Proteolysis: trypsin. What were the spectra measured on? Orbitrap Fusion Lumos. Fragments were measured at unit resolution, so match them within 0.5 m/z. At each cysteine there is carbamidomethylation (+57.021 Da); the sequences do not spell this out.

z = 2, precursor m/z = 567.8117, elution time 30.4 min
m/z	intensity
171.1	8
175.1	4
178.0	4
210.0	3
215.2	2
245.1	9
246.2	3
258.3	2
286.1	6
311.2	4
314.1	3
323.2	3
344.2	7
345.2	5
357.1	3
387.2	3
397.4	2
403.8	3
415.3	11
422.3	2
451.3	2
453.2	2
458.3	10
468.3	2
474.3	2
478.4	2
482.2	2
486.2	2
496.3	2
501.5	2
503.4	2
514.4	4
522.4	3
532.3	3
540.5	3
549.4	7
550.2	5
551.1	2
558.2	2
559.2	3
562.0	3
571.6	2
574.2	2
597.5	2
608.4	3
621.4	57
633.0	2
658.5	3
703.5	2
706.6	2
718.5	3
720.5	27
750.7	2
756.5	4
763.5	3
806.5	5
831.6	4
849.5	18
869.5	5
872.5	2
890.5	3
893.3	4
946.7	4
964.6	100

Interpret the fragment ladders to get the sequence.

The precursor is at m/z 567.8117, its charge is 2+, and its neutral mass is 1133.609 Da.

y series, C-terminal residue first, counted from water plus a proton (19.018):
y1 175.1: +156.1 = R
y2 246.2: +71.1 = A
y4 458.3: +212.1 = a gap that could be D + P, or L/I + V
y5 621.4: +163.1 = Y
y6 720.5: +99.1 = V
y7 849.5: +129.0 = E
y8 964.6: +115.1 = D
The whole peptide (MH+) lies 170.0 above the last y ion, matching a gap that could be A + V, or G + L/I

b series, N-terminal residue first, counted from a proton (1.007):
b2 171.1: +170.1 = a gap that could be A + V, or G + L/I
b3 286.1: +115.0 = D
b4 415.3: +129.2 = E
b5 514.4: +99.1 = V

So far the sequence reads [170.1 Da]DEVY[212.1 Da]AR, with masses in place of the unread parts.

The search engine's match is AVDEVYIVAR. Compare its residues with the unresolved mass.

The gap of 170.1 is AV, calculated 170.106.
The gap of 212.1 is IV, calculated 212.152.
Peptide mass: 1133.608 Da (calculated).

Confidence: 0.99
Fragment ions: 175.1 is y1, 246.2 is y2, 458.3 is y4, 621.4 is y5, 311.2 is y5++, 720.5 is y6, 849.5 is y7, 964.6 is y8, 532.3 is y9++, 171.1 is b2, 286.1 is b3, 415.3 is b4, 514.4 is b5, 831.6 is y7-H2O, 496.3 is b5-H2O, 387.2 is a4